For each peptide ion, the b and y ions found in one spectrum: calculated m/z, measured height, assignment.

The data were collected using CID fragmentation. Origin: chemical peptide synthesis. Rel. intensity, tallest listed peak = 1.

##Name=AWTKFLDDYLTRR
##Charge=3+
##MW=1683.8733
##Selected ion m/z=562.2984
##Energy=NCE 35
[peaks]
258.124:0.15 = b2
354.711:0.62 = y5^2+
412.225:0.62 = y6^2+
469.738:0.08 = y7^2+
526.280:0.23 = y8^2+
545.352:0.23 = y4
599.814:0.77 = y9^2+
663.862:0.46 = y10^2+
708.415:0.08 = y5
714.386:1.00 = y11^2+
862.446:0.08 = b7
//

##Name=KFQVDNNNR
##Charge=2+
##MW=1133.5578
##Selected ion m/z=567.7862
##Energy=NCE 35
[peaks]
259.128:0.05 = y4^2+
276.171:0.38 = b2
289.162:0.03 = y2
403.205:0.03 = y3
404.229:0.12 = b3
503.298:0.12 = b4
503.739:0.07 = y8^2+
517.248:1.00 = y4
618.325:0.37 = b5
632.275:0.58 = y5
731.343:0.83 = y6
859.402:0.82 = y7
960.453:0.03 = b8
1006.470:0.67 = y8
//

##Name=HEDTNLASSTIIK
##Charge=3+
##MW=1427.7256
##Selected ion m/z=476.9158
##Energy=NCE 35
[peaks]
147.113:0.01 = y1
260.197:0.02 = y2
299.117:0.03 = b5^2+
324.700:0.06 = y6^2+
355.659:0.64 = b6^2+
360.219:0.14 = y7^2+
373.281:0.01 = y3
382.136:0.03 = b3
391.177:1.00 = b7^2+
416.761:0.04 = y8^2+
434.693:0.14 = b8^2+
483.183:0.01 = b4
561.361:0.11 = y5
585.275:0.05 = b11^2+
597.226:0.54 = b5
641.817:0.13 = b12^2+
646.341:0.08 = y12^2+
648.393:0.89 = y6
710.310:0.29 = b6
719.430:0.40 = y7
781.348:0.02 = b7
832.514:0.01 = y8
//

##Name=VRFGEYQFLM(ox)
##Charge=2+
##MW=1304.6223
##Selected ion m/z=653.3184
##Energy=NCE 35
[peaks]
256.177:0.08 = b2
279.137:0.29 = y2
403.245:0.02 = b3
426.206:0.24 = y3
440.719:0.02 = b7^2+
460.267:0.03 = b4
514.253:0.23 = b8^2+
554.264:0.10 = y4
570.795:0.38 = b9^2+
589.309:0.25 = b5
717.328:0.16 = y5
752.373:0.19 = b6
880.431:0.51 = b7
1027.500:0.57 = b8
1050.460:0.18 = y8
1140.584:1.00 = b9
//

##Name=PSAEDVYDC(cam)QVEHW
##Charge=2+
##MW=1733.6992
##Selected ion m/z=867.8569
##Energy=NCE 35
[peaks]
342.156:0.11 = y2
385.172:0.16 = b4
471.199:0.10 = y3
500.199:0.30 = b5
568.727:0.01 = y8^2+
570.267:0.15 = y4
599.267:0.17 = b6
618.261:0.02 = y9^2+
698.326:0.07 = y5
740.296:0.03 = y11^2+
762.330:0.16 = b7
765.812:0.79 = b13^2+
775.814:0.12 = y12^2+
819.330:0.04 = y13^2+
858.356:0.29 = y6
877.357:0.12 = b8
973.383:0.44 = y7
1037.388:0.06 = b9
1136.447:1.00 = y8
1165.447:0.15 = b10
1235.515:0.32 = y9
1264.515:0.14 = b11
1350.542:0.20 = y10
1393.558:0.25 = b12
1479.584:0.07 = y11
1530.617:0.02 = b13
1550.622:0.06 = y12
1637.654:0.04 = y13
//

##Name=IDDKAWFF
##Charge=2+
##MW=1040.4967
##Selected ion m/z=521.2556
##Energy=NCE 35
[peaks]
166.086:0.29 = y1
229.118:0.14 = b2
313.155:0.42 = y2
344.145:0.03 = b3
407.200:0.02 = y6^2+
438.716:0.40 = b7^2+
464.714:0.05 = y7^2+
472.240:0.07 = b4
499.234:0.23 = y3
543.277:0.05 = b5
570.271:0.03 = y4
698.366:0.18 = y5
729.357:0.40 = b6
813.393:0.54 = y6
876.425:1.00 = b7
928.420:0.25 = y7
//

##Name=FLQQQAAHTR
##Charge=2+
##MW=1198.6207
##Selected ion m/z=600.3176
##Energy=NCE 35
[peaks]
175.119:0.03 = y1
261.160:0.14 = b2
276.167:0.28 = y2
389.218:0.18 = b3
406.212:0.07 = y7^2+
413.226:0.57 = y3
470.241:0.42 = y8^2+
484.263:0.67 = y4
517.277:0.15 = b4
526.783:0.36 = y9^2+
555.300:0.80 = y5
645.336:0.12 = b5
683.358:0.74 = y6
716.373:0.12 = b6
787.410:0.14 = b7
811.417:1.00 = y7
924.469:0.33 = b8
939.476:0.48 = y8
1025.516:0.13 = b9
//

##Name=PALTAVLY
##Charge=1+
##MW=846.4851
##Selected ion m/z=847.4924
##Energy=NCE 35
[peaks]
282.181:0.07 = b3
383.229:0.07 = b4
454.266:0.29 = b5
553.334:1.00 = b6
566.318:0.03 = y5
666.419:0.98 = b7
679.403:0.02 = y6
//

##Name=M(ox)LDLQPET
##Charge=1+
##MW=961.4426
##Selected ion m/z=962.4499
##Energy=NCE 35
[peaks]
346.161:0.05 = y3
376.154:0.19 = b3
474.219:0.05 = y4
489.238:0.22 = b4
617.296:1.00 = b5
714.349:0.02 = b6
843.392:0.18 = b7
//